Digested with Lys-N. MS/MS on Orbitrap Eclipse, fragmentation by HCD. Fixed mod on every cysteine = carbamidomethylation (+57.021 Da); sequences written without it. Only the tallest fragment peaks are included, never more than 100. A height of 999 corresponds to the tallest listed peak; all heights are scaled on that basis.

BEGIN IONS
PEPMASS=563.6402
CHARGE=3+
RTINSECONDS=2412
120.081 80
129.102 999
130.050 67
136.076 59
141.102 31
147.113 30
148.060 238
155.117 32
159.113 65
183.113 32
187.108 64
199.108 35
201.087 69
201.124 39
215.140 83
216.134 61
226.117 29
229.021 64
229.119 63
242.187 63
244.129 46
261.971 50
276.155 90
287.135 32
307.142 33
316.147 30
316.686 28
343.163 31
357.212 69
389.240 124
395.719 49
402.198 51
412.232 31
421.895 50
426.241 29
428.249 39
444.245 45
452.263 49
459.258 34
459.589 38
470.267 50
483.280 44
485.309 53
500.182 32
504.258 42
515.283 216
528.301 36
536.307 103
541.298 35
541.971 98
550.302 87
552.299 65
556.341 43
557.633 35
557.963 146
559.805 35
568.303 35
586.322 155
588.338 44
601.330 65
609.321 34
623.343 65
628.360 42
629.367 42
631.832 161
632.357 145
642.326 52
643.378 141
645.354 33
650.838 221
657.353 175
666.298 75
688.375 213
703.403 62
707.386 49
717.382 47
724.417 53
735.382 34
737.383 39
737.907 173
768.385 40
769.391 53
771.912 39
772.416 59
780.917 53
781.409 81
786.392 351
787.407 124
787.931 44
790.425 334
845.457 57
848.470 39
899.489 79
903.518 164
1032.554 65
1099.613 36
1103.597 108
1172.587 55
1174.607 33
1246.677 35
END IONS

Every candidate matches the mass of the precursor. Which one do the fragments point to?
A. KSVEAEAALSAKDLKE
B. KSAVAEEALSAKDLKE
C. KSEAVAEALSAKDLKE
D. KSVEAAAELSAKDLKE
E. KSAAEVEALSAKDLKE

Candidate D. Matched b and y ions per candidate: 21 for A, 21 for B, 22 for C, 26 for D and 22 for E.

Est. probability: 0.99
Peak assignments: 130.050 y1-H2O, 148.060 y1, 159.113 SV-CO internal, 183.113 LS-H2O internal, 187.108 SV internal, 199.108 b2-NH3, 201.087 EA internal, 201.124 LS internal, 216.134 b2, 229.119 VE internal, 242.187 LK internal, 244.129 KD internal, 276.155 y2, 316.686 y5++, 343.163 EAAA internal, 357.212 KDL internal, 389.240 y3, 395.719 y7++, 402.198 SAKD internal, 426.241 b4-H2O, 428.249 AKDL internal, 444.245 b4, 452.263 y8++, 485.309 KDLK internal, 504.258 y4, 515.283 b5, 552.299 y10++, 557.633 p-H2O+++, 557.963 p-NH3+++, 568.303 b6-H2O, 586.322 b6, 623.343 y12++, 632.357 y5, 642.326 b13-NH3++, 650.838 b13++, 657.353 b7, 703.403 y6, 707.386 b14++, 737.383 y14++, 768.385 b8-H2O, 771.912 y15-H2O++, 772.416 y7-H2O, 780.917 y15++, 786.392 b8, 790.425 y7, 899.489 b9, 903.518 y8, 1032.554 y9, 1103.597 y10